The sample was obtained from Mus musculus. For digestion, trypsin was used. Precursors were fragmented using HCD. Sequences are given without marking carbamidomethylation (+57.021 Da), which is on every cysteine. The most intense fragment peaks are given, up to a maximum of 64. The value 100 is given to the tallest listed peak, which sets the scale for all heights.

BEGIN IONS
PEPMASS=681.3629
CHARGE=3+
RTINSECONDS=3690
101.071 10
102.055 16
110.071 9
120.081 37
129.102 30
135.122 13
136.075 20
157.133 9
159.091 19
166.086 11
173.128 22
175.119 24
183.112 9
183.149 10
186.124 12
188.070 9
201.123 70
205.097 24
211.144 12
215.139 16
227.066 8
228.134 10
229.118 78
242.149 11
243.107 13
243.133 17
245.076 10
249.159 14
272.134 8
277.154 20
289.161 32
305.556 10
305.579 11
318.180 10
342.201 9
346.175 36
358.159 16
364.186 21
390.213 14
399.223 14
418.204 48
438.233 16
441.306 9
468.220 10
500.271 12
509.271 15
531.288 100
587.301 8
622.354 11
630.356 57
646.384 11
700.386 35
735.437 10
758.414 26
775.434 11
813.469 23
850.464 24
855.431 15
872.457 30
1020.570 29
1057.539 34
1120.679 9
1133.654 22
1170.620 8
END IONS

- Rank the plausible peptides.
  - KEEISLLEDLNQVIENR [99%]

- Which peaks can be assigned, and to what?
  imm(Q) = 101.071, imm(E) = 102.055, y1 = 175.119, y2-NH3 = 272.134, y2 = 289.161, internal-VIE = 342.201, internal-LED = 358.159, y3 = 418.204, b4 = 500.271, y4 = 531.288, b5 = 587.301, y5 = 630.356, b6 = 700.386, y6 = 758.414, b7 = 813.469, y7-NH3 = 855.431, y7 = 872.457, b9 = 1057.539, b10 = 1170.620

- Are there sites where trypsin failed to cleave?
  Yes, 1; the enzyme did not cut after K1.

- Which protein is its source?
  Sarcalumenin (Srl, Q7TQ48), residues 308 to 324.